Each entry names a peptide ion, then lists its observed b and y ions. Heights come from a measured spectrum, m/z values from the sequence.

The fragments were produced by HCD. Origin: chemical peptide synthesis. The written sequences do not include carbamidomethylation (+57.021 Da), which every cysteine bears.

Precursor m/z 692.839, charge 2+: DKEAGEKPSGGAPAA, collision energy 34
m/z: 161.09, intensity: 3, assignment: y2
m/z: 244.13, intensity: 14, assignment: b2
m/z: 258.14, intensity: 100, assignment: y3
m/z: 329.18, intensity: 5, assignment: y4
m/z: 373.17, intensity: 14, assignment: b3
m/z: 386.20, intensity: 1, assignment: y5
m/z: 444.21, intensity: 8, assignment: b4
m/z: 501.23, intensity: 2, assignment: b5
m/z: 564.27, intensity: 6, assignment: b12²⁺
m/z: 612.80, intensity: 9, assignment: b13²⁺
m/z: 627.31, intensity: 14, assignment: y8
m/z: 630.27, intensity: 7, assignment: b6
m/z: 635.33, intensity: 3, assignment: y14²⁺
m/z: 648.31, intensity: 8, assignment: b14²⁺
m/z: 758.37, intensity: 7, assignment: b7
m/z: 941.47, intensity: 7, assignment: y11
m/z: 942.45, intensity: 3, assignment: b9
m/z: 999.47, intensity: 1, assignment: b10
m/z: 1012.51, intensity: 10, assignment: y12
m/z: 1056.50, intensity: 2, assignment: b11
m/z: 1127.53, intensity: 28, assignment: b12
m/z: 1141.55, intensity: 7, assignment: y13

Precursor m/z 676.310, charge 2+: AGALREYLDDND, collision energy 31
m/z: 129.07, intensity: 17, assignment: b2
m/z: 134.04, intensity: 5, assignment: y1
m/z: 200.10, intensity: 17, assignment: b3
m/z: 248.09, intensity: 37, assignment: y2
m/z: 363.11, intensity: 5, assignment: y3
m/z: 437.74, intensity: 6, assignment: b8²⁺
m/z: 469.29, intensity: 19, assignment: b5
m/z: 495.26, intensity: 10, assignment: b9²⁺
m/z: 552.77, intensity: 7, assignment: b10²⁺
m/z: 598.33, intensity: 24, assignment: b6
m/z: 761.39, intensity: 69, assignment: b7
m/z: 874.48, intensity: 100, assignment: b8
m/z: 989.51, intensity: 70, assignment: b9
m/z: 1039.43, intensity: 6, assignment: y8
m/z: 1104.53, intensity: 62, assignment: b10